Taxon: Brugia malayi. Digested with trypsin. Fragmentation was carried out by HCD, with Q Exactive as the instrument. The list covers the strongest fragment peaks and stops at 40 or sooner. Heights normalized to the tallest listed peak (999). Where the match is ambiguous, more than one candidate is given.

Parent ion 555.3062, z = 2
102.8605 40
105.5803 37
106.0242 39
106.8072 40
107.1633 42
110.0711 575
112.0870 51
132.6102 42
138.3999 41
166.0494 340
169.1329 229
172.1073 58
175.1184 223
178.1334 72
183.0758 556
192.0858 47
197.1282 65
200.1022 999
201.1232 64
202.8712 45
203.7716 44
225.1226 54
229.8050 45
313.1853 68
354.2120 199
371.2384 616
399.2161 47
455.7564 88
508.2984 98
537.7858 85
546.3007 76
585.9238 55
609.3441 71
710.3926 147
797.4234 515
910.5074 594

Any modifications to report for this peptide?
None to report.

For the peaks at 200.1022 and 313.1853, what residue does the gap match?
The spacing comes out at 113.0831. That corresponds to leucine or isoleucine (L/I), residue mass 113.0841.

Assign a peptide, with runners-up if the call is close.
AQLSTTHPVR, almost certain

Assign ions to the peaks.
110.0711 = immonium H; 112.0870 = immonium R-NH3; 169.1329 = int PV-CO; 172.1073 = a2; 175.1184 = y1; 183.0758 = b2-NH3; 197.1282 = int PV; 200.1022 = b2; 201.1232 = int LS; 313.1853 = b3; 354.2120 = y3-NH3; 371.2384 = y3; 399.2161 = y7 2+; 455.7564 = y8 2+; 508.2984 = y4; 546.3007 = precursor-H2O 2+; 609.3441 = y5; 710.3926 = y6; 797.4234 = y7; 910.5074 = y8

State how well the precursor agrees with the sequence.
Since the calculated m/z is 555.3067, the error works out to -1.0 ppm.

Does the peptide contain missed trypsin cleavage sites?
Zero missed sites.